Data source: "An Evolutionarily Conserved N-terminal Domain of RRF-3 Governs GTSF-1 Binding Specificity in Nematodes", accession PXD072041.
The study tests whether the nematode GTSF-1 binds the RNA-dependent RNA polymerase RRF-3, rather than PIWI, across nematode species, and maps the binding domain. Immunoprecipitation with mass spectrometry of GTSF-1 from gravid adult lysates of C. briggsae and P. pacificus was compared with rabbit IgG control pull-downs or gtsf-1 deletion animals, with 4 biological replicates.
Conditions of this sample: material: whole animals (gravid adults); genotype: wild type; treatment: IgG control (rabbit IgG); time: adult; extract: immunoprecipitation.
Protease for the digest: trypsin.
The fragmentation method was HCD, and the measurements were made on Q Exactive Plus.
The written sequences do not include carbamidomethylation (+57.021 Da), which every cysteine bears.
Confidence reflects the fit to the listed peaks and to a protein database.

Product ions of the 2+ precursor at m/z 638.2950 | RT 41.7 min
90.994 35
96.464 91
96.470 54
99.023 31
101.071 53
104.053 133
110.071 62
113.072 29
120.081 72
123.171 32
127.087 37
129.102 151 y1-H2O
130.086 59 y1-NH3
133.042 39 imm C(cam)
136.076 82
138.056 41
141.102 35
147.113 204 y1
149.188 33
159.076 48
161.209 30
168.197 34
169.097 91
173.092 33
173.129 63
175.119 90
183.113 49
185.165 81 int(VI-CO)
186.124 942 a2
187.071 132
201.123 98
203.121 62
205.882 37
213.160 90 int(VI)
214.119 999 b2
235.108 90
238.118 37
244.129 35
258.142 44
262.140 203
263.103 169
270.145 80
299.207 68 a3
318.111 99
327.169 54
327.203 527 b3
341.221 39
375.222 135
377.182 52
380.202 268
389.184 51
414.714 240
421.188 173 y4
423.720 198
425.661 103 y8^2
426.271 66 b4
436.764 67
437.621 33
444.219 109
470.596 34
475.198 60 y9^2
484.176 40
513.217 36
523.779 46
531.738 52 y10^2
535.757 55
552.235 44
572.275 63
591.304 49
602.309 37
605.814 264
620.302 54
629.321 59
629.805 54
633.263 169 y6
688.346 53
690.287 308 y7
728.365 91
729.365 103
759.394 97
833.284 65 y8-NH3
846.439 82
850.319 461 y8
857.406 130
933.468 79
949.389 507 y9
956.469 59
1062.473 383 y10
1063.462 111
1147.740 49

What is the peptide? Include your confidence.
NVIVCGPN(+0.98)GCGK - very high, 98%

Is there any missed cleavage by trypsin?
None were missed.

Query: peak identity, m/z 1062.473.
Ion: y10. m/z: 1062.473. Corresponds to the last 10 residues (IVCGPNGCGK), charge 1+.